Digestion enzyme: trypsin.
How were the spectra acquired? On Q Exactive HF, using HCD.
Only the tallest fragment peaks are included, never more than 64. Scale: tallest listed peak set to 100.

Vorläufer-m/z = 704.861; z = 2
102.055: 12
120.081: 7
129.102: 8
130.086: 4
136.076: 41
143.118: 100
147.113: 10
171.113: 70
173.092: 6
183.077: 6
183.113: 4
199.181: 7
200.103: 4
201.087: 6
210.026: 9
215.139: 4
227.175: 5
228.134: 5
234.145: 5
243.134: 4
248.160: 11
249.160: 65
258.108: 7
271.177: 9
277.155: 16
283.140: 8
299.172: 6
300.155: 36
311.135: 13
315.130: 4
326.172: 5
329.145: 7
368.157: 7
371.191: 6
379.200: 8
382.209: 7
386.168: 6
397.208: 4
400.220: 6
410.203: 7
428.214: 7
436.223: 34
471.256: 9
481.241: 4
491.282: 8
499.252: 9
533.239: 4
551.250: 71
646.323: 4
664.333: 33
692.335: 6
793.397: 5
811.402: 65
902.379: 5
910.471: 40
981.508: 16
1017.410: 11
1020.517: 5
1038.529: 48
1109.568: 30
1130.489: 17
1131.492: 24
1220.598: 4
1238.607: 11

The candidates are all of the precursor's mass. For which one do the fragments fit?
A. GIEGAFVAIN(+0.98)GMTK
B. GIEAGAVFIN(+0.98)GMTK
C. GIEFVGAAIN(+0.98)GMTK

B; GIEAGAVFIN(+0.98)GMTK.

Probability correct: 0.99
Annotated peaks: imm. E (102.055), imm. F (120.081), y1-H2O (129.102), y1-NH3 (130.086), a2 (143.118), y1 (147.113), b2 (171.113), int EA-CO (173.092), int EA-H2O (183.077), int AGA (200.103), int EA (201.087), int IE-CO (215.139), int GAV (228.134), int IE (243.134), y2 (248.160), int EAG (258.108), int AGAV (299.172), b3 (300.155), int EAGA (329.145), b4 (371.191), y3 (379.200), a5 (400.220), b5-H2O (410.203), b5 (428.214), y4 (436.223), a6 (471.256), b6-H2O (481.241), b6 (499.252), y5-H2O (533.239), y5 (551.250), y6-H2O (646.323), y6 (664.333), y7-H2O (793.397), y7 (811.402), y8 (910.471), y9 (981.508), y10-H2O (1020.517), y10 (1038.529), y11 (1109.568), y12-H2O (1220.598), y12 (1238.607)